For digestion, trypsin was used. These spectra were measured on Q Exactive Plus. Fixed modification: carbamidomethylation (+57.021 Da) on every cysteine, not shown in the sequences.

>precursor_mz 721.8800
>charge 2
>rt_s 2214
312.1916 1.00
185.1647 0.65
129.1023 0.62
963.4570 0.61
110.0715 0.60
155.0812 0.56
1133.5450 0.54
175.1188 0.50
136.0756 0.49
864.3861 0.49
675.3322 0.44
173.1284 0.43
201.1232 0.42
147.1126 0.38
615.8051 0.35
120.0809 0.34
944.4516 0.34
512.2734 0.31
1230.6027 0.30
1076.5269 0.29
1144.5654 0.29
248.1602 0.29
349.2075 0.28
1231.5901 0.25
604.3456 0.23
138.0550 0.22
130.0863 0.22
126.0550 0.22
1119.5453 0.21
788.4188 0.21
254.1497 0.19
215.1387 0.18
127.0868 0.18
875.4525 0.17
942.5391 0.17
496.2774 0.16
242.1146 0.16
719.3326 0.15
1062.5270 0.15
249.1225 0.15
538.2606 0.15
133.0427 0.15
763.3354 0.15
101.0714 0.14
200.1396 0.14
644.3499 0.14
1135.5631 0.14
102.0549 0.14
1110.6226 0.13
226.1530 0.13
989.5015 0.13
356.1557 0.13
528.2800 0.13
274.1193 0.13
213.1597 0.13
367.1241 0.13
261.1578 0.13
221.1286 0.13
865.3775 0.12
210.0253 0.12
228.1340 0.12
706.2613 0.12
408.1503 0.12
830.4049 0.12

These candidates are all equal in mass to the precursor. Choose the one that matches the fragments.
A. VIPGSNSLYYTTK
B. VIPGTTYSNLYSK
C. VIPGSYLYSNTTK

A, namely VIPGSNSLYYTTK.

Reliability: 99%
Interpreted peaks:
185.1647	a2
129.1023	y1-H2O
1133.5450	y10
136.0756	imm(Y)
675.3322	y5
147.1126	y1
615.8051	y11^2
512.2734	y4
1230.6027	y11
1076.5269	y9
248.1602	y2
349.2075	y3
130.0863	y1-NH3
788.4188	y6
875.4525	y7
242.1146	internal PGS
989.5015	y8
356.1557	internal PGSN
213.1597	b2